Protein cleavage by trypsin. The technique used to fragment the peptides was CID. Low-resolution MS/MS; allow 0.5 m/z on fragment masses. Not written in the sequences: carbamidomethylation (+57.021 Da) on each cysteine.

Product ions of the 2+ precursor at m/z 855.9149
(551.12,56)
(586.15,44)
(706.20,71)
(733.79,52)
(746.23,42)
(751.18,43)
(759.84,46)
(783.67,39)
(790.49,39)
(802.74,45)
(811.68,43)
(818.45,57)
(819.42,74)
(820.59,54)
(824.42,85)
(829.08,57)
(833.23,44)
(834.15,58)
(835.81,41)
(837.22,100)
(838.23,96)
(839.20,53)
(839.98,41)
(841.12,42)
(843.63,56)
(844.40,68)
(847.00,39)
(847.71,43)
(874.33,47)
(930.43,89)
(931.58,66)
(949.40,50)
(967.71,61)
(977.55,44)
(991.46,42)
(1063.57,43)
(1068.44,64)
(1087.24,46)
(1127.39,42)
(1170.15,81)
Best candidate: (pyro)-QFYEMVGHFVEITK
Match confidence: uncertain, 60%
Assignments:
- b4, 551.12
- prec-H2O++, 847.00
- y8, 930.43
- y8 isotope, 931.58